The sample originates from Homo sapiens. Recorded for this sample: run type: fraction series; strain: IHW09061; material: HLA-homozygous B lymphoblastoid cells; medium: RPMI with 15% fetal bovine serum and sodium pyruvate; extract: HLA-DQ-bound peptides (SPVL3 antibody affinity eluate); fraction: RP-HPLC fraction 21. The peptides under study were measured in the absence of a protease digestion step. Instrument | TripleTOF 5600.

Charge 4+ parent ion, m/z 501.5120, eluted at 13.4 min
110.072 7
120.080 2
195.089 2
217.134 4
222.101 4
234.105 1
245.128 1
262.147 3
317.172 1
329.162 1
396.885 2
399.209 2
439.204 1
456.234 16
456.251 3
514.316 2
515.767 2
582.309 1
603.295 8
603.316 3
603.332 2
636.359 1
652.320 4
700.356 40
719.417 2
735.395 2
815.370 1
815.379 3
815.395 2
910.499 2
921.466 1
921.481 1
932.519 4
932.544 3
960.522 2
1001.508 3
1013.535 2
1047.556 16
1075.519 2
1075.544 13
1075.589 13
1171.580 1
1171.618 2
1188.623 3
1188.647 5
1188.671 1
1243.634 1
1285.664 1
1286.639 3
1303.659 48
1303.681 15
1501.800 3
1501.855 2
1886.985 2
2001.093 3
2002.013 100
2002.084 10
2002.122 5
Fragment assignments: 262.147: y_2 | 399.209: y_3 | 456.234: y_4 | 603.295: y_5 | 700.356: y_6 | 815.379: y_7 | 329.162: b_3 | 582.309: b_5 | 1075.544: b_9 | 1188.647: b_10 | 396.885: b_10+++ | 1303.659: b_11 | 652.320: b_11++ | 245.128: y_2-NH3 | 439.204: y_4-NH3 | 735.395: b_7-NH3 | 921.466: b_8-NH3 | 1171.618: b_10-NH3 | 1285.664: b_11-H2O | 1286.639: b_11-NH3 | 1047.556: a_9 | 195.089: internal GH | 110.072: imm. H | 120.080: imm. F
Hits: {"DGRPRVAWHIDPFGHSR": "near certain, 99%"}
PTMs: none
Theoretical neutral mass: 2002.0034 Da
Mass error: +7.7 ppm
Source protein: Lysosomal alpha-mannosidase (MAN2B1, O00754)
Taxon: Homo sapiens
Observed mass: 2002.019 Da
Residues the ladder does not order: D1-R3, P4-R5, V6-H9, S16-R17